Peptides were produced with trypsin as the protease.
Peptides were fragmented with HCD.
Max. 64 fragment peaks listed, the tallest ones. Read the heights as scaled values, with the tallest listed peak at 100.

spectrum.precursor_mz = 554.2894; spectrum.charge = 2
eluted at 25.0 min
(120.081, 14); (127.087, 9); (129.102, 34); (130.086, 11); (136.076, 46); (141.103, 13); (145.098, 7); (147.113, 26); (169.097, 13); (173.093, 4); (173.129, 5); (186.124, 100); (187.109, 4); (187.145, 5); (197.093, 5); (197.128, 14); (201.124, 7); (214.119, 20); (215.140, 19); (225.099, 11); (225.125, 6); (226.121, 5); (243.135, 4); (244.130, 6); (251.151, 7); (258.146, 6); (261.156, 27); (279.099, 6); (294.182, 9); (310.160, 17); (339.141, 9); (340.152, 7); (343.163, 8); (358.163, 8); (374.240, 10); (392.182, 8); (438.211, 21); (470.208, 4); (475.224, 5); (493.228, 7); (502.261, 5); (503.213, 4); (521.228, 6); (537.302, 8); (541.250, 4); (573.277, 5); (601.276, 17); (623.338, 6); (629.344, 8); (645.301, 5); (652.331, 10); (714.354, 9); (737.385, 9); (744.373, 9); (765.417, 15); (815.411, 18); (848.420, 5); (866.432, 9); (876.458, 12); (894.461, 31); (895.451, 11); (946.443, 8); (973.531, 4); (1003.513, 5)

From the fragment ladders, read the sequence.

The neutral mass is 1106.564 Da for the 2+ precursor at m/z 554.2894.

y-ion series, C-terminus onward, starting at 19.018 (water plus a proton):
y1 147.113: +128.095 = K
y2 261.156: +114.043 = N
y3 374.240: +113.084 = L/I
y4 537.302: +163.062 = Y
y5 652.331: +115.029 = D
y6 765.417: +113.086 = L/I
y7 894.461: +129.044 = E
Difference between MH+ and the last y ion: 213.11 = a gap that fits G + R, or N + V (order open)

For the b series, read from the N-terminus and start from a proton (1.007):
b2 214.119: +213.112 = a gap that fits G + R, or N + V (order open)
b3 343.163: +129.044 = E

Combined: <213.112>ELDYLNK. These steps give only the mass of each gap. Each L may be isoleucine.

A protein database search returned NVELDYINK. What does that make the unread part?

213.112 Da is NV, whose residues add up to 213.111.
Calculated mass 1106.561 Da; observed 1106.564 Da.

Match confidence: 99%
Marked peaks: 129.102 y1-H2O, 130.086 y1-NH3, 136.076 Y immonium, 147.113 y1, 186.124 a2, 197.093 b2-NH3, 214.119 b2, 215.140 EL-CO internal, 225.125 EL-H2O internal, 243.135 EL internal, 244.130 y2-NH3, 261.156 y2, 279.099 DY internal, 340.152 ELD-H2O internal, 343.163 b3, 358.163 ELD internal, 374.240 y3, 392.182 LDY internal, 521.228 ELDY internal, 537.302 y4, 652.331 y5, 765.417 y6, 876.458 y7-H2O, 894.461 y7